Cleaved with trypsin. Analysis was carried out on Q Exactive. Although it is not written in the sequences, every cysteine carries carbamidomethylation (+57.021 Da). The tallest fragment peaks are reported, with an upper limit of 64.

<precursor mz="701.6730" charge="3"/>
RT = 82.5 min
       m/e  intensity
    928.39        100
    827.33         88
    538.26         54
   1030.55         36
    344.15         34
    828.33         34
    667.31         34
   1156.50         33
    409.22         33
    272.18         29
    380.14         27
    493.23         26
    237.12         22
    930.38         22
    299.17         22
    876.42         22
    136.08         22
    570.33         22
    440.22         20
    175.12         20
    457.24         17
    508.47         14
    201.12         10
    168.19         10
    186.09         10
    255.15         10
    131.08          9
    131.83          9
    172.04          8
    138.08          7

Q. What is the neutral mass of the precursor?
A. 2101.997 Da; that is (m/z − 1.00728) times 3.

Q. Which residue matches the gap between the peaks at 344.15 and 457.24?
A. The step is 113.09; leucine or isoleucine (L/I) has residue mass 113.08 and matches it.

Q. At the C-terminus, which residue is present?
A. Residue: arginine (R).

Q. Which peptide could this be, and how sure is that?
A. SANALILTYDITCEESFR
Probability: 0.99

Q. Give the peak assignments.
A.
| m/z | ion |
|---|---|
| 131.08 | a2 |
| 136.08 | Imm-Y |
| 175.12 | y1 |
| 186.09 | int. AN |
| 299.17 | int. NAL |
| 344.15 | b4 |
| 380.14 | int. TYD |
| 409.22 | y3 |
| 440.22 | b5-NH3 |
| 457.24 | b5 |
| 493.23 | int. LTYD |
| 538.26 | y4 |
| 570.33 | b6 |
| 667.31 | y5 |
| 827.33 | y6 |
| 928.39 | y7 |
| 1156.50 | y9 |

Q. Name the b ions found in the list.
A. b4, b5 and b6.

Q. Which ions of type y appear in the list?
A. y1, y3, y4, y5, y6, y7 and y9.

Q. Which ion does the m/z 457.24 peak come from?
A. The ion b5 accounts for m/z 457.24: the first 5 residues (SANAL), charge 1+.

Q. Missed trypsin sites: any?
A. Missed sites: 0.